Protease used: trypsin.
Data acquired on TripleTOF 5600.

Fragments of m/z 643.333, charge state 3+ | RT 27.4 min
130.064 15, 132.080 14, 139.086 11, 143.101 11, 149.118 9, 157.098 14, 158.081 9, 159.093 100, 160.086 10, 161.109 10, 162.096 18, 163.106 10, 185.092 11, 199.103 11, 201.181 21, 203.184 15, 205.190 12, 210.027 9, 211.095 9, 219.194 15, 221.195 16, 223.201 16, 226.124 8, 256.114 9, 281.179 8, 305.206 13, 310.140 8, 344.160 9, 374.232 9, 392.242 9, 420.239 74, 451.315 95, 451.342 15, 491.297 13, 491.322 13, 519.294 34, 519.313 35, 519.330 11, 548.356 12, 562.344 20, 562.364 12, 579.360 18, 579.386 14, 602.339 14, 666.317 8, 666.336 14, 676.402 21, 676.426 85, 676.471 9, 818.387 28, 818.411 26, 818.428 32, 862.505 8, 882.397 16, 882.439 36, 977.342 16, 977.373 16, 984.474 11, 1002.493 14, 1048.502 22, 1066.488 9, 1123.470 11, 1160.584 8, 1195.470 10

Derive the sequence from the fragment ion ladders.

The precursor ion at m/z 643.333 carries charge 3+, so its neutral mass is 1926.977 Da.

y series, read from the C-terminus, starting from water plus a proton (19.018):
y1 451.315: +432.297 = K(+304.21)
y2 579.386: +128.071 = Q
y3 676.426: +97.040 = P
y4 862.505: +186.079 = W
Final y -> MH+: 1065.48 = a gap, not read here

From a start of one proton (1.007), the b ions read from the N-terminal end:
b1 420.239: +419.232 = D with the terminal +304.21
b2 519.313: +99.074 = V
b3 666.336: +147.023 = M(+15.99)
b 1066.488: +400.152 = a gap, not read here

These steps get as far as [iTRAQ8plex]-DVM[Oxidation][gap 400.152]WPQK[iTRAQ8plex], leaving the gaps open.

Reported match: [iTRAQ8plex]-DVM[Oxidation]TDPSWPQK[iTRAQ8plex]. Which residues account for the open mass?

Gap 400.152 -> TDPS (400.159)
Peptide mass: 1926.997 Da (calculated).

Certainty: confident
Peak annotations:
internal PS-CO 157.098
imm. W 159.093
internal PS 185.092
a1 392.242
b1 420.239
y1 451.315
a2 491.322
b2 519.313
y2-NH3 562.344
y2 579.386
b3-CH4SO 602.339
b3 666.336
y3 676.426
b5-CH4SO 818.411
y4 862.505
b7-CH4SO 1002.493
b7-H2O 1048.502
b7 1066.488